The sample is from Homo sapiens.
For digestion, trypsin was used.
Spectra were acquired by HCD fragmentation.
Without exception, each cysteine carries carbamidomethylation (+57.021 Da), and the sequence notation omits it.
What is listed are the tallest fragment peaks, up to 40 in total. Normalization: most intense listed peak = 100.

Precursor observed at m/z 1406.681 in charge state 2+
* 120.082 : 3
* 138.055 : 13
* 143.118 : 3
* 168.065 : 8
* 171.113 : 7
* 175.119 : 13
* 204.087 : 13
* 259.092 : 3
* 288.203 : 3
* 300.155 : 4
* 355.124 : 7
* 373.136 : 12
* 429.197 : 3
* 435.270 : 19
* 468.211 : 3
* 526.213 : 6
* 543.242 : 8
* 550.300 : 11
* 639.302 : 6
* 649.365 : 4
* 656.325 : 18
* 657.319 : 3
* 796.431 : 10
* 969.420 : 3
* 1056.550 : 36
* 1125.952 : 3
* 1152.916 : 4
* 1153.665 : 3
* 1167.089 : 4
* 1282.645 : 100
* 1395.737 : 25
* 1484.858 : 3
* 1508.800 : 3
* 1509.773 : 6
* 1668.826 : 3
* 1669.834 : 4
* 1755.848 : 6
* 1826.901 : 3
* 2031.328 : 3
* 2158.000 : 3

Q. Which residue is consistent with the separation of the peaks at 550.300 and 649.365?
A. They sit 99.065 apart, and that matches valine (V) (residue mass 99.068).

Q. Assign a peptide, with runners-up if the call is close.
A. {"AVEENIGSDAASCILPEPYFVDFLR": "99%"}

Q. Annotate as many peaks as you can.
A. [(120.082, "imm(F)"), (143.118, "a2"), (171.113, "b2"), (175.119, "y1"), (259.092, "internal EE"), (288.203, "y2"), (300.155, "b3"), (355.124, "internal EEN-H2O"), (373.136, "internal EEN"), (429.197, "b4"), (435.270, "y3"), (526.213, "b5-NH3"), (543.242, "b5"), (550.300, "y4"), (639.302, "b6-NH3"), (649.365, "y5"), (656.325, "b6"), (796.431, "y6"), (969.420, "b10-NH3"), (1056.550, "y8"), (1282.645, "y10"), (1395.737, "y11"), (1508.800, "y12"), (1668.826, "y13"), (1669.834, "y13 iso1"), (1826.901, "y15")]